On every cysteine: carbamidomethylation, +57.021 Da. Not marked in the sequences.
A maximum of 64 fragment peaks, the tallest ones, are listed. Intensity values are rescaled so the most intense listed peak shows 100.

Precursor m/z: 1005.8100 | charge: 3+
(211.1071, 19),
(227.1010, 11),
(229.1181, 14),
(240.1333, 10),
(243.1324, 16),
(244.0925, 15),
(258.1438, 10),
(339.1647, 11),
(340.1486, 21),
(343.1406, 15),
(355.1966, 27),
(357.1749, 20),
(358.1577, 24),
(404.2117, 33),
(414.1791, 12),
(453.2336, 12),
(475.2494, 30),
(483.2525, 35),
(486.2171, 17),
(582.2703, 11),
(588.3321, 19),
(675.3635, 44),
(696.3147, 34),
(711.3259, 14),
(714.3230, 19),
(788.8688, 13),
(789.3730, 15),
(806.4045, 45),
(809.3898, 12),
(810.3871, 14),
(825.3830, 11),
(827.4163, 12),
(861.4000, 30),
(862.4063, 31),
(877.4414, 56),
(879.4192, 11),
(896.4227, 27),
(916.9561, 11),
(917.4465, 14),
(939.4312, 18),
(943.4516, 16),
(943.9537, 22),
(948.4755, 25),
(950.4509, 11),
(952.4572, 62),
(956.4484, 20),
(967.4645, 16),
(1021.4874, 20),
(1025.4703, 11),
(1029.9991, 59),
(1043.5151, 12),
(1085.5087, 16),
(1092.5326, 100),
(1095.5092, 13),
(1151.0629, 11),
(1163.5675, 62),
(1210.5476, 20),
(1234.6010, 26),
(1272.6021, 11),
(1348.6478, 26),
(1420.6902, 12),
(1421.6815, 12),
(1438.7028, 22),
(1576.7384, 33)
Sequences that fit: {"EVELNELEPEKQPMNAASGAAMSLAGAEK via the M+1 peak": "90%"}
Formula: C126H208N34O47S2; Calculated mass: 3013.4373 Da; Cleavages seen: 19 of 28; Protein match: Amino acid transporter heavy chain SLC3A2 (SLC3A2, P08195); Location: 112-140
Fragment annotation:
(211.1071, 19) b(2)-H2O,
(227.1010, 11) int. EP,
(229.1181, 14) b(2),
(240.1333, 10) unknown,
(243.1324, 16) int. EL,
(244.0925, 15) int. NE,
(258.1438, 10) y(2)-H2O,
(339.1647, 11) int. ELN-H2O,
(340.1486, 21) b(3)-H2O,
(343.1406, 15) int. PMN,
(355.1966, 27) int. PEK,
(357.1749, 20) int. ELN,
(358.1577, 24) b(3),
(404.2117, 33) y(4),
(414.1791, 12) int. PMNA,
(453.2336, 12) b(4)-H2O,
(475.2494, 30) y(5),
(483.2525, 35) int. PEKQ,
(486.2171, 17) int. ELNE,
(582.2703, 11) unknown,
(588.3321, 19) y(6),
(675.3635, 44) y(7),
(696.3147, 34) b(6)-H2O,
(711.3259, 14) unknown,
(714.3230, 19) b(6),
(788.8688, 13) y(17)++,
(789.3730, 15) y(8)-NH3,
(806.4045, 45) y(8),
(809.3898, 12) unknown,
(810.3871, 14) b(7)-NH3,
(825.3830, 11) b(14)-NH3++,
(827.4163, 12) b(7),
(861.4000, 30) unknown,
(862.4063, 31) unknown,
(877.4414, 56) y(9),
(879.4192, 11) unknown,
(896.4227, 27) unknown,
(916.9561, 11) y(19)++,
(917.4465, 14) unknown,
(939.4312, 18) b(8)-NH3,
(943.4516, 16) unknown,
(943.9537, 22) unknown,
(948.4755, 25) y(10),
(950.4509, 11) unknown,
(952.4572, 62) unknown,
(956.4484, 20) b(8),
(967.4645, 16) unknown,
(1021.4874, 20) y(21)-NH3++,
(1025.4703, 11) b(19)-NH3++,
(1029.9991, 59) y(21)++,
(1043.5151, 12) unknown,
(1085.5087, 16) y(22)-H2O++,
(1092.5326, 100) y(12),
(1095.5092, 13) unknown,
(1151.0629, 11) y(23)++,
(1163.5675, 62) y(13),
(1210.5476, 20) unknown,
(1234.6010, 26) y(14),
(1272.6021, 11) y(25)++,
(1348.6478, 26) y(15),
(1420.6902, 12) b(12)-H2O,
(1421.6815, 12) b(12)-NH3,
(1438.7028, 22) b(12),
(1576.7384, 33) y(17)

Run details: Species: Homo sapiens. Acquired with HCD fragmentation.